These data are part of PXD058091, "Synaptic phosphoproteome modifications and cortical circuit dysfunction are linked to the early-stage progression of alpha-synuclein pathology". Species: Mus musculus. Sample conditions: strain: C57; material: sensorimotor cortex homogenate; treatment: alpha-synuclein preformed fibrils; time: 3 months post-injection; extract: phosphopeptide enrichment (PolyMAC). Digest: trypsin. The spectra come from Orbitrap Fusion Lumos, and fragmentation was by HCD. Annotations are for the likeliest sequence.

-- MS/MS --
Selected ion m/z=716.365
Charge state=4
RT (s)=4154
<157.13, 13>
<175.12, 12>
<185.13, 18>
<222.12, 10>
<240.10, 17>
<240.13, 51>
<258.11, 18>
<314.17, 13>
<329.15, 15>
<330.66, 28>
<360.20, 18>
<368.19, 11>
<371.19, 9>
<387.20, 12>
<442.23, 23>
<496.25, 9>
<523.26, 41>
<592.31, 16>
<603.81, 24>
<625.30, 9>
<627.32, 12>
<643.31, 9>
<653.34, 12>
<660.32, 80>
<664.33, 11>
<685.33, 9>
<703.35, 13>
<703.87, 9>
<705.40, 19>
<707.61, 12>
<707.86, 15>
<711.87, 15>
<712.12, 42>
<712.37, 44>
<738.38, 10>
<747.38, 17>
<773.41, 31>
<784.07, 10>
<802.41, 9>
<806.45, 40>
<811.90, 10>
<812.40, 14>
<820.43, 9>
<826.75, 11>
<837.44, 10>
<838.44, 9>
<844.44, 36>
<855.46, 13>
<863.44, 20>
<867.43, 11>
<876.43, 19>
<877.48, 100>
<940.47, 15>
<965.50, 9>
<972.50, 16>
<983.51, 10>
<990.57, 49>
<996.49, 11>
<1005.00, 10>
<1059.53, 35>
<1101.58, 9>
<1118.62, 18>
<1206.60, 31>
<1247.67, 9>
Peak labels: [(175.12, "y1 +R"), (360.20, "y3 +AN"), (523.26, "y4 +Y"), (660.32, "y5 +H"), (330.66, "y5++"), (773.41, "y6 +I"), (387.20, "y6++"), (844.44, "y7 +A"), (972.50, "y8 +Q"), (1059.53, "y9 +S"), (1206.60, "y10 +F"), (603.81, "y10++"), (653.34, "y11++ +V"), (703.87, "y12++ +T"), (747.38, "y13++ +S"), (811.90, "y14++ +E"), (876.43, "y15++ +E"), (940.47, "y16++ +K"), (627.32, "y16+++"), (643.31, "b5"), (855.46, "b7 +LV"), (1101.58, "y19-H2O++"), (240.13, "b2-H2O"), (368.19, "b3-H2O"), (496.25, "b4-H2O"), (625.30, "b5-H2O"), (738.38, "b6-H2O"), (837.44, "b7-H2O"), (838.44, "b7-NH3"), (711.87, "prec-H2O++++"), (712.12, "prec-NH3++++"), (240.10, "int(QE-H2O)"), (258.11, "int(QE)"), (371.19, "int(QEL)"), (712.37, "prec-NH3++++ isotope"), (812.40, "y14++ isotope")]
Proposed sequence: EKQQELVQKEESTVFSQAIHYANR, 0.99
Formula: C124H196N36O42; Calculated monoisotopic mass: 2861.4308 Da; Share of listed intensity explained: 60%; Backbone bonds with an ion: 17 of 23; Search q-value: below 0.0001; Source protein: Myotubularin-related protein 5 (Sbf1, Q6ZPE2); Position in protein: 740-763; Organism: Mus musculus; Neutral mass: 2861.431 Da; Stretches of unproven order: E1-E5, L6-V7, A22-N23
Likely co-fragmented peptide: LAEQIATLC[+57.0215]ATLK [z=2] - b2 185.13, b3 314.17, b4 442.23, y5 592.31, y6 705.40, y7 806.45, y8 877.48, y9 990.57, y10 1118.62, y11 1247.67